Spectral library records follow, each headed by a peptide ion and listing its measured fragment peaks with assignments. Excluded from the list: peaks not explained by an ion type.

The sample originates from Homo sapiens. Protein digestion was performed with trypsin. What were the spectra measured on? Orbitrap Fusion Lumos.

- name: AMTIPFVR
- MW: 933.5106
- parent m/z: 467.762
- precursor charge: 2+
518.308[100] y4
732.438[57] y6
175.090[31] a2
286.122[23] b3-H2O
203.085[16] b2
304.132[15] b3
631.391[13] y5
120.080[11] immonium F
187.144[11] TI-CO internal
501.282[11] y4-NH3
259.658[10] y4(2+)
175.119[8] y1
245.128[4] PF internal
399.206[3] b4-H2O
217.134[3] PF-CO internal
215.084[3] MT-H2O internal
344.197[3] PFV internal
197.128[3] TI-H2O internal
257.161[3] y2-NH3
215.139[2] TI internal
421.255[2] y3
104.053[2] immonium M
233.095[2] MT internal
274.187[2] y2
845.468[1] y7-H2O
423.237[1] y7-H2O(2+)
205.099[1] MT-CO internal
404.233[1] y3-NH3
Probability correct: 99%

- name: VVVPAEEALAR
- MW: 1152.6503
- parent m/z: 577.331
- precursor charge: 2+
856.449[100] y8
199.144[53] b2
428.729[43] y8(2+)
171.149[29] a2
169.133[29] VP-CO internal
197.128[16] VP internal
955.516[15] y9
759.397[13] y7
688.360[12] y6
478.264[7] y9(2+)
298.213[6] b3
559.318[5] y5
169.097[4] PA internal
430.276[3] y4
141.102[3] PA-CO internal
175.119[3] y1
839.419[2] y8-NH3
298.142[1] PAE internal
Probability correct: 99%